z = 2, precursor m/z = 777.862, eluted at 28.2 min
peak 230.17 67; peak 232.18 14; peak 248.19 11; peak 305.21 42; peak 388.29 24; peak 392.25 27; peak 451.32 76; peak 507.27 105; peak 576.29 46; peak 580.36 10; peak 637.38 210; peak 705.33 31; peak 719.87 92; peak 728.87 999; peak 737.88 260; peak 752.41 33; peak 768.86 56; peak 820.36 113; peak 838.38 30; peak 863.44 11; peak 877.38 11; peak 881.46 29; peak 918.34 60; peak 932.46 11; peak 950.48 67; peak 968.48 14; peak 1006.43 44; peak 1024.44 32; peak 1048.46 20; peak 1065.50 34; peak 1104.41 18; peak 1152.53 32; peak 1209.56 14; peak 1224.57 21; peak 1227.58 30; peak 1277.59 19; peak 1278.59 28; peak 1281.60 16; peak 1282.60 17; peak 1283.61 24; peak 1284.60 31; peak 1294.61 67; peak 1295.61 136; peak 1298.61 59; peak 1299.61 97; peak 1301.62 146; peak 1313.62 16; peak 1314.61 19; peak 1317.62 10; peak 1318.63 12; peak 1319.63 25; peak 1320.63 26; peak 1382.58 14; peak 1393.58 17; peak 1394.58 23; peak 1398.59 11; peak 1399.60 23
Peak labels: 451.32 y1, 580.36 y2, 637.38 y3, 752.41 y4, 881.46 y5, 1048.46 y6, 392.25 b1, 507.27 b2, 918.34 b5, 1104.41 b7, 863.44 y5-H2O, 950.48 y6-H3PO4, 1065.50 y7-H3PO4, 576.29 b3-H3PO4, 705.33 b4-H3PO4, 820.36 b5-H3PO4, 877.38 b6-H3PO4, 1006.43 b7-H3PO4, 728.87 precursor-H3PO4++, 768.86 precursor-H2O++, 305.21 whole tag
Hits:
* (tmtpro)-SDS(ph)EDGEK(tmtpro) - secure
Modified residues: a TMTpro tag on the N-terminus, phosphorylation on S3 and a TMTpro tag on K8
Calculated monoisotopic mass: 1553.7107 Da
Bonds covered: 7 of 7
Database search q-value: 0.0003
From protein: AP-3 complex subunit beta-1 (AP3B1, O00203)
Location: 750-757
Measured neutral mass: 1553.709 Da
Residues the ladder does not order: none

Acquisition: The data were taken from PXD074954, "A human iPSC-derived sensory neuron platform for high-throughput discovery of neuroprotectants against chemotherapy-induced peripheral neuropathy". The sample is from Homo sapiens. Sample details: run type: fraction series; extract: Fe-NTA phosphopeptide enrichment; fraction: 7. Protease: trypsin. Note that the data were acquired on Orbitrap Ascend with HCD fragmentation.